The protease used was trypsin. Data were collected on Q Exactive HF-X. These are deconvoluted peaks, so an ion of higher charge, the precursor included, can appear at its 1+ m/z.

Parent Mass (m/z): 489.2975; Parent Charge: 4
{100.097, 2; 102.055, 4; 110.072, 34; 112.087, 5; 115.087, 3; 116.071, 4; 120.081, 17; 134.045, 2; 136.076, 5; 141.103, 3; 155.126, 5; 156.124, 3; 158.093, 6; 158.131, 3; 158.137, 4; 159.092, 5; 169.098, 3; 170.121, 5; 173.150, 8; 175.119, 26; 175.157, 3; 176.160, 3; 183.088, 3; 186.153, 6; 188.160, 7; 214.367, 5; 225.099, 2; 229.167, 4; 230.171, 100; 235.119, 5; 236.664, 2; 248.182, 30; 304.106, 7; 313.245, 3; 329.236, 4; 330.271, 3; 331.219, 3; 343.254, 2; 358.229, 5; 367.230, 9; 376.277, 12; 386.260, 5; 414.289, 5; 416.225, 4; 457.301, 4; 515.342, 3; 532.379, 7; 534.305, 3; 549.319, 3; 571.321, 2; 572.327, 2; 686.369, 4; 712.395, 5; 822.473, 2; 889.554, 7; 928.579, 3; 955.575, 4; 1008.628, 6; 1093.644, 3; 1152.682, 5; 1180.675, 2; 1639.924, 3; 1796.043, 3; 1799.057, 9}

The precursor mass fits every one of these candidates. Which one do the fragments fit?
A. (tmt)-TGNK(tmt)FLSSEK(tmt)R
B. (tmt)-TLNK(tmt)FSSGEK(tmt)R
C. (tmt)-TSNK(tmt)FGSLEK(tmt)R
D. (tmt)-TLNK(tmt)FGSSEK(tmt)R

C ((tmt)-TSNK(tmt)FGSLEK(tmt)R). b and y ions with a match: 3 for A, 3 for B, 6 for C and 3 for D.

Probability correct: 99%
Peak annotations:
y1	175.12
y2	532.38
b1	331.22
b4	889.55
b6	1093.64
b7	1180.68
y1-NH3	158.09
a7	1152.68
immonium E	102.06
immonium R-NH3	112.09
immonium F	120.08
cleaved tag	230.17